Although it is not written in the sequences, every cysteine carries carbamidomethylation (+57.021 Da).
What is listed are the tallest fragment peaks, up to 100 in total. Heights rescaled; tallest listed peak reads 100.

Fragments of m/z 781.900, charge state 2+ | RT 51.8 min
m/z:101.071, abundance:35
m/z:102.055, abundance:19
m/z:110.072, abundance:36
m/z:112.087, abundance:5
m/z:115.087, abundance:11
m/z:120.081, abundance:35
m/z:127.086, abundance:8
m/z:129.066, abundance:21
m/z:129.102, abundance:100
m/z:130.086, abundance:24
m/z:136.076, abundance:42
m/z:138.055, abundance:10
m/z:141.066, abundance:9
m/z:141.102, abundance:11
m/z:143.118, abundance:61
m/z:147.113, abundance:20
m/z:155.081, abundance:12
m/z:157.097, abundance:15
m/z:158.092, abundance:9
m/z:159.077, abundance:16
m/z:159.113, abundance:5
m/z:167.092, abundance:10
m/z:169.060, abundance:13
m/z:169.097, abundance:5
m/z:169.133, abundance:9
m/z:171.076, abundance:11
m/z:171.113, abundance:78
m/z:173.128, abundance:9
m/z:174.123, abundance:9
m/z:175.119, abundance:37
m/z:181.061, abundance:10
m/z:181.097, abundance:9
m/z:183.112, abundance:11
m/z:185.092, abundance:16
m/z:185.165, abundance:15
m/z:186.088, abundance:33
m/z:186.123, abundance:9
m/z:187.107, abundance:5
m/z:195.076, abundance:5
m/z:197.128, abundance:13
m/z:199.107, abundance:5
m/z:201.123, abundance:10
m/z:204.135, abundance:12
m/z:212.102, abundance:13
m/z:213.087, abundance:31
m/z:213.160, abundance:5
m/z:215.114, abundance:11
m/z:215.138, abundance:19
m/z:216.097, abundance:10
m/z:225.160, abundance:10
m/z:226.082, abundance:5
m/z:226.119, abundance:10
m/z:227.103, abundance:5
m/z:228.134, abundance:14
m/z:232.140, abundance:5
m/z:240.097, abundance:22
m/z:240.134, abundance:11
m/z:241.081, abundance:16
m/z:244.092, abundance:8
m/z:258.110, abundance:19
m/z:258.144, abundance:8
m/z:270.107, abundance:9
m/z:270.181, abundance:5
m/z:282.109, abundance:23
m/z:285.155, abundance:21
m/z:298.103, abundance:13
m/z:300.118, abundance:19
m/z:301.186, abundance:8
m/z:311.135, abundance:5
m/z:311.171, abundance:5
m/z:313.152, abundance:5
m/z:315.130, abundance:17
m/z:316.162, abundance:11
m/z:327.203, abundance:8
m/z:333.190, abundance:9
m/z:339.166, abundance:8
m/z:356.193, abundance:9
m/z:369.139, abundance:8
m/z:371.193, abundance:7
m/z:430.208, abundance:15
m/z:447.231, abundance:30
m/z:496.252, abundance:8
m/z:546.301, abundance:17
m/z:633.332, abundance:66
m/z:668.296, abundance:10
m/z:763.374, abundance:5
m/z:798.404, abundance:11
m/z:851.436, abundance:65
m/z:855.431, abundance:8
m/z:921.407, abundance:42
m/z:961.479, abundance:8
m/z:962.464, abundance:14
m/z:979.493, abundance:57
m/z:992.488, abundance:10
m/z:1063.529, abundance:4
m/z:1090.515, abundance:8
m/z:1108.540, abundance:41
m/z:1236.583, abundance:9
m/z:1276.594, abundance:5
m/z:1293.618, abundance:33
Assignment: VAVGQEQAFSVNTRG 99%
Mods: none
Chemical formula: C66H107N21O23
Calculated monoisotopic mass: 1561.7849 Da
Matched intensity: 41%
Bonds covered: 11 of 14
Species: Homo sapiens
Neutral mass: 1561.785 Da
Explained peaks:
101.071 → immonium Q
102.055 → immonium E
112.087 → immonium R-NH3
120.081 → immonium F
143.118 → a2
171.113 → b2
215.114 → y2-NH3
228.134 → AVG internal
232.140 → y2
270.181 → b3
285.155 → VGQ internal
315.130 → GQE internal
316.162 → y3-NH3
327.203 → b4
333.190 → y3
356.193 → AVGQ internal
430.208 → y4-NH3
447.231 → y4
546.301 → y5
633.332 → y6
763.374 → y7-NH3
851.436 → y8
961.479 → y9-H2O
962.464 → y9-NH3
979.493 → y9
1108.540 → y10
1276.594 → y12-NH3
1293.618 → y12

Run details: The sample material stems from Homo sapiens. Recorded for this sample: strain: HUVEC (primary human umbilical vein endothelial cells); material: endothelial cells; extract: cytoplasmic protein fraction; treatment: untreated control; method: Q Exactive, data-dependent acquisition, label-free. Which fragmentation method? HCD.